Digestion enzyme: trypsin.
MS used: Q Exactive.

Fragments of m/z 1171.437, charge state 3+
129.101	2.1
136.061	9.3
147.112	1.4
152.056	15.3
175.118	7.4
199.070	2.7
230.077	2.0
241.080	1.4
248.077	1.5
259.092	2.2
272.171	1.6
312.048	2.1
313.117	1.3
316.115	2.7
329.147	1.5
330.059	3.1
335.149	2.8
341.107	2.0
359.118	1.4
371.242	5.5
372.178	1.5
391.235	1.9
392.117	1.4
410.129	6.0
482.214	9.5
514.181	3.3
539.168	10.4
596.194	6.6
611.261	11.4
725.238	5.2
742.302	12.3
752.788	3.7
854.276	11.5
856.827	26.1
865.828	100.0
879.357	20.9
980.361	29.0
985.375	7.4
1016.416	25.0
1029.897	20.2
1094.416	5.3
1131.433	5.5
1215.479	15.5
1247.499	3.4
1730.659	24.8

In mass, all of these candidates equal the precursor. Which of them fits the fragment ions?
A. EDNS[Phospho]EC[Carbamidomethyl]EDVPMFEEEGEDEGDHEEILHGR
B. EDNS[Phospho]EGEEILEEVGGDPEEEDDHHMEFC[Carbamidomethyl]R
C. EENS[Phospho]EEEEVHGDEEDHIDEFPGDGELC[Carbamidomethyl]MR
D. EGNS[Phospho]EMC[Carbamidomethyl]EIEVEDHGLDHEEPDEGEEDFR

B, namely EDNS[Phospho]EGEEILEEVGGDPEEEDDHHMEFC[Carbamidomethyl]R. Tally of matched b and y ions: 2 for A, 16 for B, 2 for C and 1 for D.

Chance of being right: 99%
Identified fragments: 175.12 -> y1, 230.08 -> internal DN, 241.08 -> internal EE-H2O, 259.09 -> internal EE, 316.12 -> internal EGE, 329.15 -> internal VGGD, 335.15 -> y2, 341.11 -> b3-H2O, 359.12 -> b3, 372.18 -> internal EEI, 482.21 -> y3, 611.26 -> y4, 742.30 -> y5, 752.79 -> y11^2, 856.83 -> y13-H2O^2, 865.83 -> y13^2, 879.36 -> y6, 980.36 -> y16^2, 985.38 -> b9-H3PO4, 1016.42 -> y7, 1029.90 -> y17^2, 1094.42 -> y18^2, 1131.43 -> y8, 1215.48 -> y20^2, 1730.66 -> y13